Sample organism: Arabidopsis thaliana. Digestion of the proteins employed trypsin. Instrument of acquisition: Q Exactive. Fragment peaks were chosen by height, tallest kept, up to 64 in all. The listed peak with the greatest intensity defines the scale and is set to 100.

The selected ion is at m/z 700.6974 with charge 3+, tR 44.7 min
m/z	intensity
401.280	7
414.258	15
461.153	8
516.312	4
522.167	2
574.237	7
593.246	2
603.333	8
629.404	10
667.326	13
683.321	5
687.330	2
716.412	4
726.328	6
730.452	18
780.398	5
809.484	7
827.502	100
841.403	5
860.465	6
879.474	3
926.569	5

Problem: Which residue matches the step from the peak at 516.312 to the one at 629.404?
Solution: Gap of 113.092 observed, consistent with residue mass 113.084 for leucine or isoleucine (L/I).

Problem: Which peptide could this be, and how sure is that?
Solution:
  SDEEILTAADEVPTIDLLR (99%)

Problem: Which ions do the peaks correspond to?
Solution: 401.280 [y3], 414.258 [y7++], 461.153 [b4], 516.312 [y4], 574.237 [b5], 629.404 [y5], 687.330 [b6], 730.452 [y6], 809.484 [y7-H2O], 827.502 [y7], 841.403 [b8-H2O], 926.569 [y8]